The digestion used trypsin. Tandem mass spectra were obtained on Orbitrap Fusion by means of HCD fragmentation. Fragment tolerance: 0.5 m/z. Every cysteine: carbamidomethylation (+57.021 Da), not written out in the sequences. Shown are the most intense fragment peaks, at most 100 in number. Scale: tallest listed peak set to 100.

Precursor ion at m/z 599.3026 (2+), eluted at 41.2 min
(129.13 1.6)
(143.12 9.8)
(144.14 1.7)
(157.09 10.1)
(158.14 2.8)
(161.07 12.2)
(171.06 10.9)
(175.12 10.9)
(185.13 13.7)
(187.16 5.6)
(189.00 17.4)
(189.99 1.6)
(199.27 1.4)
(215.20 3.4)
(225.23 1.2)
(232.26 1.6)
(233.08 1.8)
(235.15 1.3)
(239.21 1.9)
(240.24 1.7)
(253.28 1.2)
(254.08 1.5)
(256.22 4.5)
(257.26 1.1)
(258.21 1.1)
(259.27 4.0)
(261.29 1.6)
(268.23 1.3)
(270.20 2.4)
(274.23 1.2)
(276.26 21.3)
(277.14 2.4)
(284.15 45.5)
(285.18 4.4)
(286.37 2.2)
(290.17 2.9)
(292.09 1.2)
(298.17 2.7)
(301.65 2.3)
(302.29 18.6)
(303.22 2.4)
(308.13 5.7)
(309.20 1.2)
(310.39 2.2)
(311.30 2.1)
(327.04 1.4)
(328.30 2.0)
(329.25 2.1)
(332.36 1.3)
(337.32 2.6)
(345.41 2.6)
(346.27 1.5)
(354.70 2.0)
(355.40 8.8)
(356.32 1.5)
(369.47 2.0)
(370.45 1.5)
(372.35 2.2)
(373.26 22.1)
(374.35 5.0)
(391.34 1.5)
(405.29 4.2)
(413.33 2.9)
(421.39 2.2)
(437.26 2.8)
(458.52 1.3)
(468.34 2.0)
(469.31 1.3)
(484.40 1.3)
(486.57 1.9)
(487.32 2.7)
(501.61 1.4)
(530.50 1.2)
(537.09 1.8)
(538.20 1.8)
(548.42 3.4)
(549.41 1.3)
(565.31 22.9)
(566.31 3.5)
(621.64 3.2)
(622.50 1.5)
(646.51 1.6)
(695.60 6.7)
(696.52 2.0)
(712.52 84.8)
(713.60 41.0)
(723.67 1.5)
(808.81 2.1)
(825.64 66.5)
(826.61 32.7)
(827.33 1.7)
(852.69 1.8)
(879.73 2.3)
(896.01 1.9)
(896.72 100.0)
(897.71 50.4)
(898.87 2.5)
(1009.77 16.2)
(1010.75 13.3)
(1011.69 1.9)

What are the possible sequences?
1. STIAIFCETR (high, 99%)

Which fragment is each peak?
157.09 y1-H2O; 161.07 a2; 171.06 b2-H2O; 175.12 y1; 189.00 b2; 259.27 y2-NH3; 276.26 y2; 284.15 b3-H2O; 302.29 b3; 345.41 a4; 355.40 b4-H2O; 356.32 b4-H2O iso1; 373.26 b4; 374.35 b4 iso1; 405.29 y3; 413.33 y6^2; 548.42 y4-NH3; 549.41 y4-NH3 iso1; 565.31 y4; 566.31 y4 iso1; 712.52 y5; 713.60 y5 iso1; 825.64 y6; 826.61 y6 iso1; 896.72 y7; 897.71 y7 iso1; 1009.77 y8; 1010.75 y8 iso1